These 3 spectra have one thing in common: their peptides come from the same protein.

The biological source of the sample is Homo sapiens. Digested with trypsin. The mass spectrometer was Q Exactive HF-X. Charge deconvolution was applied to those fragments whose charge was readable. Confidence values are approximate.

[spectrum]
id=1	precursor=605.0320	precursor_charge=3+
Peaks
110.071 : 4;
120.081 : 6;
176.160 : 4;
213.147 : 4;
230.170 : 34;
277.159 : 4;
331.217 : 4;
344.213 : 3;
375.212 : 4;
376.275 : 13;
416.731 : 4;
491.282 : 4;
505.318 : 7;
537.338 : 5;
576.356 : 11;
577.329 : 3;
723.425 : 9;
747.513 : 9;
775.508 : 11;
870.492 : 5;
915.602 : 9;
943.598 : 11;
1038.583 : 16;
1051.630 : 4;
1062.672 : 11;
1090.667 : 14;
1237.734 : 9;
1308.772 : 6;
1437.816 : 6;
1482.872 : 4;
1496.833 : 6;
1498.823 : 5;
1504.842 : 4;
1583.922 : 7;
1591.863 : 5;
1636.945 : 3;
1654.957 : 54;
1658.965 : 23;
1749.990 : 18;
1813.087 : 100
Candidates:
1. [TMT6plex]-TSK[TMT6plex]PAFFAEK[TMT6plex] | very strong, 99%
Fragment ions:
376.275	y1
505.318	y2
576.356	y3
723.425	y4
870.492	y5
1038.583	y7
1482.872	y9
331.217	b1
775.508	b3
943.598	b5
1090.667	b6
1237.734	b7
1308.772	b8
1437.816	b9
747.513	a3
915.602	a5
1062.672	a6
1813.087	precursor
120.081	imm F
230.170	intact tag

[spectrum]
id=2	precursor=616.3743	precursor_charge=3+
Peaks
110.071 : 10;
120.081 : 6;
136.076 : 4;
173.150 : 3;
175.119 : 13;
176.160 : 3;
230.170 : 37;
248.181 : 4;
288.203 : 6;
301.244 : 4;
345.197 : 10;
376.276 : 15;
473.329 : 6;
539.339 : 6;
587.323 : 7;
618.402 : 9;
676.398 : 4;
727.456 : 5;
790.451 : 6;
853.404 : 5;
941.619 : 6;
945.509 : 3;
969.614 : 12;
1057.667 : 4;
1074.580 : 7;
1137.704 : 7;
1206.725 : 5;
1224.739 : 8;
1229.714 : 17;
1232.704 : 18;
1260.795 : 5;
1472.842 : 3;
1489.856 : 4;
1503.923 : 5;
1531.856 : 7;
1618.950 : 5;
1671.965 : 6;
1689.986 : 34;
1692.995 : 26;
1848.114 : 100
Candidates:
1. [TMT6plex]-DLELK[TMT6plex]GDIEK[TMT6plex] | very strong, 99%
Fragment ions:
376.276	y1
618.402	y3
790.451	y5
1260.795	y7
345.197	b1
587.323	b3
1057.667	b5
1229.714	b7
230.170	intact tag

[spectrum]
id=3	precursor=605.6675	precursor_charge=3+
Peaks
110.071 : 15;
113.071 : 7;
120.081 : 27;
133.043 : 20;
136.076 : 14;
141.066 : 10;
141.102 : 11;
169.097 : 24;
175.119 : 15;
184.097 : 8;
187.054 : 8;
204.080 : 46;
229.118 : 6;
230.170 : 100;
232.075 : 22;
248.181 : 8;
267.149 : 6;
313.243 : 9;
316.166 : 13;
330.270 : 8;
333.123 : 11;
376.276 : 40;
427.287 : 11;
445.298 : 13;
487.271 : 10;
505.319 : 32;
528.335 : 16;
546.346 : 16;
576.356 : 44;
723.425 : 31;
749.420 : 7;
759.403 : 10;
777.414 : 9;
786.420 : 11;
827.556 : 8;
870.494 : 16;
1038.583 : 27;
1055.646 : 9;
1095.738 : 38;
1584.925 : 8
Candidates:
1. C[Carbamidomethyl]ATSK[TMT6plex]PAFFAEK[TMT6plex] | very strong, 99%
Fragment ions:
376.276	y1
505.319	y2
576.356	y3
723.425	y4
870.494	y5
1038.583	y7
232.075	b2
333.123	b3
777.414	b5
759.403	b5-H2O
133.043	a1
204.080	a2
749.420	a5
141.102	internal PA-CO
169.097	internal PA
316.166	internal PAF
427.287	internal SK[TMT6plex]-H2O
445.298	internal SK[TMT6plex]
528.335	internal TSK[TMT6plex]-H2O
546.346	internal TSK[TMT6plex]
120.081	imm F
230.170	intact tag

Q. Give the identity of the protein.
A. Annexin A1 (ANXA1, P04083).

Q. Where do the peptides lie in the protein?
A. DLELKGDIEK (253-262), CATSKPAFFAEK (270-281), TSKPAFFAEK (272-281).

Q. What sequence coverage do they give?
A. The peptides include 22 of the 346 residues of the protein (6%).